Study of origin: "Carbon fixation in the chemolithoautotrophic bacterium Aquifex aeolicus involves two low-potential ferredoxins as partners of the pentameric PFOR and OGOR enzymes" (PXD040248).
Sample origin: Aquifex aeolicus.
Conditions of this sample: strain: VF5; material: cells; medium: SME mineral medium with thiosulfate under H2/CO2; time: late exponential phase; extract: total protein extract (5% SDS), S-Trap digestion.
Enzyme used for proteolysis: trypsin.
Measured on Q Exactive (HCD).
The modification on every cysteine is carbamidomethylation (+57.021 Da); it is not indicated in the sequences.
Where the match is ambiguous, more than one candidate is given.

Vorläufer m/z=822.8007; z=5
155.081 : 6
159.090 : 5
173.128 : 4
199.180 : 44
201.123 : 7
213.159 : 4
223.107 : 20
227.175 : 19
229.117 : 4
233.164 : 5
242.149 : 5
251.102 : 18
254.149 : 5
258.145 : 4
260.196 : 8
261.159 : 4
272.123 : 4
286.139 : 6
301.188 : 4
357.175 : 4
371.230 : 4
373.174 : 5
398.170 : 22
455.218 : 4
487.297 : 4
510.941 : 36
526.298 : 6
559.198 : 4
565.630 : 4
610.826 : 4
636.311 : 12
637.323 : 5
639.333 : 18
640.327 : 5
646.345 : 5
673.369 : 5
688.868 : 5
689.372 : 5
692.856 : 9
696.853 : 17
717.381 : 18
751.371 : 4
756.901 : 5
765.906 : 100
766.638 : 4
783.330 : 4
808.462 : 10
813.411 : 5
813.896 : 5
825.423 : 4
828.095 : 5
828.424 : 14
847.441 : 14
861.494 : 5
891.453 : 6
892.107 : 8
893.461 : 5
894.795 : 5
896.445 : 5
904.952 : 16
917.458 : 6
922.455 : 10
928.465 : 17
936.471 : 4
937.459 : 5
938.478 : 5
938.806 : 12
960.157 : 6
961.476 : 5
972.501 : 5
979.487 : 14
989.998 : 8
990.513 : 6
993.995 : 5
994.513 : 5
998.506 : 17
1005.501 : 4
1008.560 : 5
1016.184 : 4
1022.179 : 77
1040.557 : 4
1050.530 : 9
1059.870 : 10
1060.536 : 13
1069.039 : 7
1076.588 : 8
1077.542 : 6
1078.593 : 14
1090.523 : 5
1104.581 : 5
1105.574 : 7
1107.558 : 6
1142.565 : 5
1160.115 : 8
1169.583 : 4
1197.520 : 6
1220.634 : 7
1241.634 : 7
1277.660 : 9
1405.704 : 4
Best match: SYFLQDEEGQIQPTHSISAGLDYPGVGPEHALFHEIK (0.99)
Theoretical neutral mass: 4108.9807 Da
Mass error: -3.3 ppm
Backbone bonds with an ion: 17 of 36
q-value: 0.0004
Protein: Tryptophan synthase beta chain 1 (trpB1, O66923)
Protein positions: 287-323
Organism: Aquifex aeolicus
Measured neutral mass: 4108.967 Da
Order not shown by the fragments: S1-Y2, L4-Q10, I11-Q12, P13-T14, H15-I17, S18-A19, G20-L21, P28-L32, H34-E35, I36-K37
Annotation:
y_2 +IK: 260.196
y_4 +HE: 526.298
y_5 +F: 673.369
y_10: 1220.634
y_10(2+): 610.826
y_11 +G: 1277.660
y_11(2+): 639.333
y_12(2+) +V: 688.868
y_13(2+) +G: 717.381
y_14(2+) +P: 765.906
y_14(3+): 510.941
y_15(2+) +Y: 847.441
y_16(2+) +D: 904.952
y_18(2+) +GL: 989.998
y_20(2+) +SA: 1069.039
y_23(3+) +HSI: 825.423
y_25(3+) +PT: 891.453
b_2 +SY: 251.102
b_3 +F: 398.170
b_10: 1197.520
y_3-H2O: 371.230
y_9-H2O: 1105.574
y_14-H2O(2+): 756.901
y_16-NH3(2+): 896.445
y_20-NH3(2+): 1060.536
a_2: 223.107
int(PG): 155.081
int(SI-CO): 173.128
int(SI): 201.123
int(LD): 229.117
int(FL-CO): 233.164
int(LQ): 242.149
int(PGV): 254.149
int(FL): 261.159
int(GLD): 286.139
int(LQD): 357.175
y_12(2+) iso1: 689.372